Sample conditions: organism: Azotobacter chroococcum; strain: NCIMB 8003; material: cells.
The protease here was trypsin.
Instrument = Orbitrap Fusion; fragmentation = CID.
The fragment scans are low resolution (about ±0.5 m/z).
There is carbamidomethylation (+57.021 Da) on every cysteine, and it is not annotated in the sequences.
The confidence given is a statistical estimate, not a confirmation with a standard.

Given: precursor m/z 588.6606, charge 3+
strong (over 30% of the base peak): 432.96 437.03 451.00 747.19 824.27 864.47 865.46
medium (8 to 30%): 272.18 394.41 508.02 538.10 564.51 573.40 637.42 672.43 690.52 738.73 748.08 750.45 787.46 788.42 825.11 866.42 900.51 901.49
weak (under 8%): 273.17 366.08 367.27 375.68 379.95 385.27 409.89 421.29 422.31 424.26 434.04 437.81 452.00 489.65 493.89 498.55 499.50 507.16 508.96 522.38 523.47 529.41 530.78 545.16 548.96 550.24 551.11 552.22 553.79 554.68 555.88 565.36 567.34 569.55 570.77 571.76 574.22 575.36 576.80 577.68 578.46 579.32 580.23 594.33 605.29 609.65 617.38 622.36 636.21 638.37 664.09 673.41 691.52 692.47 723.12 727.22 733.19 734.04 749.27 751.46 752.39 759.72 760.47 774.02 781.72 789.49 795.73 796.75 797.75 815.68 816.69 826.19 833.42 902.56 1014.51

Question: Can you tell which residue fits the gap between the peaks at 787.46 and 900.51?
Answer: The interval measures 113.05 and matches leucine or isoleucine (L/I), residue mass 113.08.

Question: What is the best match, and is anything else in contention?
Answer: LGIHPGDPINLDHLPGV (0.99)

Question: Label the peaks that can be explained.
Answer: 272.18 [y3], 394.41 [b8++], 421.29 [b4], 432.96 [y8++], 451.00 [b9++], 508.02 [b10++], 522.38 [y5], 538.10 [y10++], 564.51 [b11++], 637.42 [y6], 638.37 [y6 isotope], 672.43 [y13++ or b7-H2O], 690.52 [b13++ or b7], 747.19 [b14++], 750.45 [y7], 751.46 [y7 isotope], 787.46 [b8], 788.42 [b8 isotope], 824.27 [b16++], 864.47 [y8], 865.46 [y8 isotope], 900.51 [b9], 901.49 [b9 isotope], 1014.51 [b10]

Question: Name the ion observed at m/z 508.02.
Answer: The m/z 508.02 peak is b10++, meaning the first 10 residues (LGIHPGDPIN), charge 2+.

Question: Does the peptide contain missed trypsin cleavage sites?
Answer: No missed sites.

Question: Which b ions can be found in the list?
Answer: b4, b8, b9, b10, b11, b14 and b16.